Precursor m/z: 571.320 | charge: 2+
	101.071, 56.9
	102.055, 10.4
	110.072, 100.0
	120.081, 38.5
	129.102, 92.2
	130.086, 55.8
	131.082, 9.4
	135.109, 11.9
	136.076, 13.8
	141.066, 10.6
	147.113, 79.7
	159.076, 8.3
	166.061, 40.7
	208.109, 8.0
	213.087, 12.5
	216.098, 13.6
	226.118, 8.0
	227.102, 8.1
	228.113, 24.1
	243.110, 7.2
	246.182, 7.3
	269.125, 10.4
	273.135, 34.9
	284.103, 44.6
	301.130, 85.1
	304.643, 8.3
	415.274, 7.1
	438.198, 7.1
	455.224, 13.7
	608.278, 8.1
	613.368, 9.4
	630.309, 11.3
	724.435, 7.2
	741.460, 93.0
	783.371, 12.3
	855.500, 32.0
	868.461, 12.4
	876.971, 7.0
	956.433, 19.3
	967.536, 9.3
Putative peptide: ASQNPERIVK - near certain
Backbone bonds with an ion: 6 of 9
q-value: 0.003
Observed mass: 1140.625 Da
Order not shown by the fragments: A1-S2, P5-R7
Assigned peaks: [(101.071, "Q immonium"), (102.055, "E immonium"), (129.102, "y1-18"), (130.086, "y1-17"), (131.082, "a2"), (141.066, "b2-18"), (147.113, "y1"), (159.076, "b2"), (246.182, "y2"), (269.125, "b3-18"), (724.435, "y6-17"), (741.460, "y6"), (783.371, "b7"), (855.500, "y7")]

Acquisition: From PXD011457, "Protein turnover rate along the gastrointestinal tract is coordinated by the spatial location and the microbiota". Organism: Mus musculus. Epithelial cells were lysed in boiling SDS buffer, digested with LysC by FASP and fractionated by SAX into pH fractions. Mucus samples were prepared by FASP with guanidinium chloride. Analysis was by nanoLC-MS/MS on a Q Exactive. Fragmentation by HCD.